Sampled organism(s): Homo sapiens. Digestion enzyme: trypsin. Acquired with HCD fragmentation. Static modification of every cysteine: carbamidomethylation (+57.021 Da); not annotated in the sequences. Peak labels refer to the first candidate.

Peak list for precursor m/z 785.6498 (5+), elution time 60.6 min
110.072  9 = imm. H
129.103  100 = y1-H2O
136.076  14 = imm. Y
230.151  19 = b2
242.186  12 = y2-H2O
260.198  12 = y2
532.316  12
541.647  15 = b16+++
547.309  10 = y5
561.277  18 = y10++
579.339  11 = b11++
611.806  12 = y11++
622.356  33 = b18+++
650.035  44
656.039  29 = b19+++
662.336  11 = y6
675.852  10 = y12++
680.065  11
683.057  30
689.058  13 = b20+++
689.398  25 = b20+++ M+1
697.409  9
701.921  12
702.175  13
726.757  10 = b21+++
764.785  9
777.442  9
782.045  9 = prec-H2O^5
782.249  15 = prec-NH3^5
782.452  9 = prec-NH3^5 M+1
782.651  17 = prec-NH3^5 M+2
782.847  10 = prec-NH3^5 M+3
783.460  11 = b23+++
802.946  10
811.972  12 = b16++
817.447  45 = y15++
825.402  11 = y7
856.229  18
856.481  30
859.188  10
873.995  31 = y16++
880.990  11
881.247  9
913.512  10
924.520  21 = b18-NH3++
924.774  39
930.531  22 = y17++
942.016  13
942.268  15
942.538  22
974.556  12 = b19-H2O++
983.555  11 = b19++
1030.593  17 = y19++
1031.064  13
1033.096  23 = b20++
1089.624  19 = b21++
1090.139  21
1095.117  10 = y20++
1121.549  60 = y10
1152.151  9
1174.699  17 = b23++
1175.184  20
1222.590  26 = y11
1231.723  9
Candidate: TKKELASALKSALSGHLETVILGLLKTPAQYDASELK
Confidence: probable
Chemical formula: C176H299N45O55
Calculated mass: 3923.1983 Da
Intensity explained: 65%